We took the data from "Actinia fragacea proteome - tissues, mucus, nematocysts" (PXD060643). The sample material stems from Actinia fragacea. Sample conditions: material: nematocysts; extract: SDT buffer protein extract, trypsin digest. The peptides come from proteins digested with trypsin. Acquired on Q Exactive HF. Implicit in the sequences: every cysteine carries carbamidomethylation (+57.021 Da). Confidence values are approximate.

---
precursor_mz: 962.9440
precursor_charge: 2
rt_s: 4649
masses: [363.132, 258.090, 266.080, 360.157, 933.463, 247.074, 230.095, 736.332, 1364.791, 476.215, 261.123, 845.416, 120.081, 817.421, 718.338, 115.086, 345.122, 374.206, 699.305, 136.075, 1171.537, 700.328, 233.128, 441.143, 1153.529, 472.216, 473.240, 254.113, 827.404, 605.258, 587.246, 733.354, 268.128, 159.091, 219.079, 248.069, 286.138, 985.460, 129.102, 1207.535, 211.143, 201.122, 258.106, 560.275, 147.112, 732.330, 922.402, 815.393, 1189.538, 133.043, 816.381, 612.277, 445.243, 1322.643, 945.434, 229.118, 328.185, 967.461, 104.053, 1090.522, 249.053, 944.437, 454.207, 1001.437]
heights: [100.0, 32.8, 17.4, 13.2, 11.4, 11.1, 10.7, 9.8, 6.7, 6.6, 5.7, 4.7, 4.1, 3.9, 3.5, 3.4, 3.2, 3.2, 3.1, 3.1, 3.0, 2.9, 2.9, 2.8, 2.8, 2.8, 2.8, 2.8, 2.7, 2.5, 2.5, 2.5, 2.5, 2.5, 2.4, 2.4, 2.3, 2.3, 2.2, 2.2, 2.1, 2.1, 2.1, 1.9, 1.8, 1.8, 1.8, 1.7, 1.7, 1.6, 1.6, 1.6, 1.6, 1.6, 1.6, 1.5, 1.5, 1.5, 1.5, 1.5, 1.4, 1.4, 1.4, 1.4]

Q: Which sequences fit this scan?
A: DMLLSGTPTSWPYLPCS (99%)

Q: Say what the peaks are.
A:
ion	m/z
y2	266.080
y3	363.132
y4	476.215
y6	736.332
y7	922.402
y10	1207.535
b2	247.074
b3	360.157
b4	473.240
b5	560.275
b7	718.338
b8	815.393
b11	1189.538
y2-H2O	248.069
y3-H2O	345.122
b7-H2O	700.328
b10-H2O	985.460
b11-H2O	1171.537
a2	219.079
a4	445.243
internal LS	201.122
internal LP	211.143
internal PC-CO	230.095
internal PY-CO	233.128
internal PC	258.090
internal PY	261.123
internal PTS-H2O	268.128
internal PTS	286.138
internal PYL	374.206
internal PTSW	472.216
internal PTSWPY	732.330
immonium M	104.053
immonium C(cam)	133.043
immonium Y	136.075
immonium W	159.091

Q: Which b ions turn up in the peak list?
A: b2, b3, b4, b5, b7, b8 and b11.

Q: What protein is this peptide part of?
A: COUP transcription factor 2-like isoform X1 (LOC116301545, A0A6P8II54, Actinia tenebrosa), residues 373 to 389.